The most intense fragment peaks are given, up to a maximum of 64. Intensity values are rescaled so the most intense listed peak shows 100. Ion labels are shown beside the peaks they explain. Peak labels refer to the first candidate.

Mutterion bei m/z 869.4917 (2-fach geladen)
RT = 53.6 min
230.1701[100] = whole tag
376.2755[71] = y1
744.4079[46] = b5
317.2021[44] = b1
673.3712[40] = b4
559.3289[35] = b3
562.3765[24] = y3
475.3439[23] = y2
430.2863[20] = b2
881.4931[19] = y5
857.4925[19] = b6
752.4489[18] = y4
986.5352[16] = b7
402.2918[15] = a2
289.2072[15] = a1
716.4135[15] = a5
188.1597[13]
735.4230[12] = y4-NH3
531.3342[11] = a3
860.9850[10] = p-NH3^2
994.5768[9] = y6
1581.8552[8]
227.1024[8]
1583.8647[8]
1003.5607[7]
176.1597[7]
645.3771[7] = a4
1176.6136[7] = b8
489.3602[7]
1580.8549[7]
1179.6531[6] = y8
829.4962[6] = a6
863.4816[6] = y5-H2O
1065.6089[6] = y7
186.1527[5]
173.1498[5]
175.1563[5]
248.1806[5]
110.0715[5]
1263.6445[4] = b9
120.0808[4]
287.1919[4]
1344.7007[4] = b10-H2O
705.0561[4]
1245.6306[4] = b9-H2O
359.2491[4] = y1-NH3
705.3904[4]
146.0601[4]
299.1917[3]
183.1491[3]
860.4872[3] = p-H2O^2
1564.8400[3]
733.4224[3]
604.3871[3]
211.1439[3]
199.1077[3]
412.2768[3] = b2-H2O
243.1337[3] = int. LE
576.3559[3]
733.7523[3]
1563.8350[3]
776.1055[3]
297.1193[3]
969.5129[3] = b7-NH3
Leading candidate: [+229.1629]-SLENAIEW[+3.9949]SVK[+229.1629] (fairly high, 90%)
Modifications: a TMT 6/10/11-plex tag on the N-terminus, oxidation to kynurenine on W8 and a TMT 6/10/11-plex tag on K11
Chemical formula: C72[13C]8H130N16[15N]2O24
Mass error: -1.5 ppm
Matched intensity: 81%
Protein: Protein phosphatase methylesterase 1 (Ppme1, Q8BVQ5)
Residues: 207-217
Neutral mass: 1736.969 Da
Residues the ladder does not order: none

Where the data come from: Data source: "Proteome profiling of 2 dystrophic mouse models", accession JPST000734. The sample was prepared from Mus musculus. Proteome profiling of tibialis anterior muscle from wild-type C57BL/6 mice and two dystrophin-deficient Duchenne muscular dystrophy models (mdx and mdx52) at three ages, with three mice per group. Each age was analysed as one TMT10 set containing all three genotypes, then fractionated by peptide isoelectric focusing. The sample: strain: C57BL/6 background; material: tibialis anterior muscle; health: mixed: healthy and Duchenne muscular dystrophy models; multiplexed genotypes: wild type, mdx, mdx52 (3 mice each); fraction: IEF fraction 51. The digestion used trypsin. Precursors were fragmented using HCD; instrument: Q Exactive.